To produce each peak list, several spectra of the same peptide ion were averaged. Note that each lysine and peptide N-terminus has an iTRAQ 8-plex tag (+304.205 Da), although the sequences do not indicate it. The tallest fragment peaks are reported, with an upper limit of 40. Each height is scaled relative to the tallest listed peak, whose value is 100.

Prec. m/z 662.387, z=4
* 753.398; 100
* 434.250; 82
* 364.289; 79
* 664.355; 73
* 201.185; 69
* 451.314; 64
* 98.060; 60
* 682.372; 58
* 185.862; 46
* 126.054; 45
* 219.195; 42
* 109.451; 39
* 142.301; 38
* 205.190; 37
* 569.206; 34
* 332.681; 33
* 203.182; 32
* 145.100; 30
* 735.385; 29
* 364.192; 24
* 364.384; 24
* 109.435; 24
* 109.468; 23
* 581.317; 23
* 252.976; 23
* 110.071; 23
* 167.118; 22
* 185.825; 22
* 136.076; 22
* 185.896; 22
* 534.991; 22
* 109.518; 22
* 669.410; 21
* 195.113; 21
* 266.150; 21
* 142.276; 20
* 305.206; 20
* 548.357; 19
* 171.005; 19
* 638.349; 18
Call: EFTAPPPPPAPVKEEK
Confidence: 0.90
Mods: only the fixed ones
Molecular formula: C102[13C]21H196N27[15N]3O33
Matched intensity: 36%
Backbone bonds with an ion: 7 of 15
Residues whose order the peaks leave open: P8-A10, P11-E15
Identified fragments: 266.150 internal APP, 305.206 intact tag, 434.250 b(1), 451.314 y(1), 534.991 y(9)+++, 581.317 b(2), 664.355 b(3)-H2O, 669.410 y(6)++, 682.372 b(3), 735.385 b(4)-H2O, 753.398 b(4)

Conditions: This sample is of Arabidopsis thaliana origin. Fragmentation technique: HCD.